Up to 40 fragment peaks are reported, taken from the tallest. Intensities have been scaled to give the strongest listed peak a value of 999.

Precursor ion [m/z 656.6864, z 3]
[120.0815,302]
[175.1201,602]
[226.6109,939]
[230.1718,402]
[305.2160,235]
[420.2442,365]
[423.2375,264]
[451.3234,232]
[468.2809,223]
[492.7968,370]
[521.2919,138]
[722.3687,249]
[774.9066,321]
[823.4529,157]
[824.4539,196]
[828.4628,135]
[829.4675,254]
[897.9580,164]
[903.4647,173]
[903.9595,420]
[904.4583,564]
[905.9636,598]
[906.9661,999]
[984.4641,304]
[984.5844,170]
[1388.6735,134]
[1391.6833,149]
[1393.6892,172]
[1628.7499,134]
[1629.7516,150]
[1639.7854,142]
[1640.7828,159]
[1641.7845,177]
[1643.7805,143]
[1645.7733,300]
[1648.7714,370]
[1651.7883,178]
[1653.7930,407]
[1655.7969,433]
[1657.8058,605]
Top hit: (+304.21)-DTSNFDK(+304.21)EFTR
How sure: 99%
Calculated mass: 1967.0246 Da
Precursor mass error: +6.5 ppm
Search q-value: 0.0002
Protein match: Protein kinase C beta type (Prkcb, P68404)
Residues: 626-636
Species: Mus musculus
Order taken from the database: S3-N4, F5-D6, K7-E8, F9-T10
Ion assignments:
175.1201: y1
423.2375: y3
984.5844: y5
492.7968: y5^2
774.9066: y10^2
420.2442: b1
521.2919: b2
722.3687: b4
984.4641: b6
824.4539: internal FDK(+304.21)E
120.0815: imm F
305.2160: intact tag

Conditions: Origin (species): Mus musculus. The protease here was trypsin. Which instrument and fragmentation? Orbitrap Exploris 480 and HCD.